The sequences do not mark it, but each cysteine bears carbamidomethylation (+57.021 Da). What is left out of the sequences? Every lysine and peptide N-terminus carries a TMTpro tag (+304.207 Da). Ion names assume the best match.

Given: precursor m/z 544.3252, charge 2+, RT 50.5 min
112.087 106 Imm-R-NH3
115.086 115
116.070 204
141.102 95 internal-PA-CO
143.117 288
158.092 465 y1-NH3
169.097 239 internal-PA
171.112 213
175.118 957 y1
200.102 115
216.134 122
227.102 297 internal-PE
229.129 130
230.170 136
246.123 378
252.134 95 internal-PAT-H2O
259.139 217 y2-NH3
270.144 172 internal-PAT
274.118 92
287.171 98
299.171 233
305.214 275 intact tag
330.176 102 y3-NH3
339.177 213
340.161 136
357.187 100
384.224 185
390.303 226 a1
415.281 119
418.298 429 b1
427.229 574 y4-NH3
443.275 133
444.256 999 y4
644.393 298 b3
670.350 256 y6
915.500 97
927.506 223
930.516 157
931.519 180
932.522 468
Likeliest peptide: LPEPATR - 55%
Measured neutral mass: 1086.636 Da

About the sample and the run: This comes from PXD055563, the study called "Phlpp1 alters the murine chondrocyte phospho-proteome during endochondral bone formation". The biological material was derived from Mus musculus. Conditions of this sample: material: chondrocytes; extract: total protein (unenriched); fraction: 01. Enzymatic digestion was performed using trypsin. The instrument was Orbitrap Fusion Lumos.